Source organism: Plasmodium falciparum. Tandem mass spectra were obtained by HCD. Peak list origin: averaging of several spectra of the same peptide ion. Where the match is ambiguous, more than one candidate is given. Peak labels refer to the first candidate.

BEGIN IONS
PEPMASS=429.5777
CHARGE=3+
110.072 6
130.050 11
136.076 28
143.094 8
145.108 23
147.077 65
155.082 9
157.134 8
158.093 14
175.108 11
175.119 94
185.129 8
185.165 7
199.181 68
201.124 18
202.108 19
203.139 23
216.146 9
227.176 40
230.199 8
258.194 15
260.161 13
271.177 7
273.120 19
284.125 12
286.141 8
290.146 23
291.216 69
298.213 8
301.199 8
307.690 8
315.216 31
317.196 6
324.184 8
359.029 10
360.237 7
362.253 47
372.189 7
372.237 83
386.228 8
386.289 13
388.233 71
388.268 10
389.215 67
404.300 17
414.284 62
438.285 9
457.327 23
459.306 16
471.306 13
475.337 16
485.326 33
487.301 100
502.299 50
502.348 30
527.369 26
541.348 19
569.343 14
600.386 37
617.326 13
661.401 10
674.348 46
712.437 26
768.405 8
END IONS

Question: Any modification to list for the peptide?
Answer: Yes, it bears an iTRAQ 4-plex tag on the N-terminus.

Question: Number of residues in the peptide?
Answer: Residues: 10.

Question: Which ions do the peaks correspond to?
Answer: 175.119 y1 | 290.146 y2 | 389.215 y3 | 502.299 y4 | 617.326 y5 | 674.348 y6 | 258.194 b1 | 372.237 b2 | 485.326 b3 | 158.093 y1-NH3 | 273.120 y2-NH3 | 372.189 y3-NH3 | 768.405 b6-NH3 | 230.199 a1 | 457.327 a3 | 286.141 GDI internal | 145.108 whole tag

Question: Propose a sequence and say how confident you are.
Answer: (itraq4)-INLQGDIVDR (confidence 99%)

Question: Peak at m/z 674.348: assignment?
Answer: m/z 674.348 is labelled y6, which refers to the last 6 residues (GDIVDR), charge 1+.

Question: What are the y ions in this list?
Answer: y1, y2, y3, y4, y5 and y6.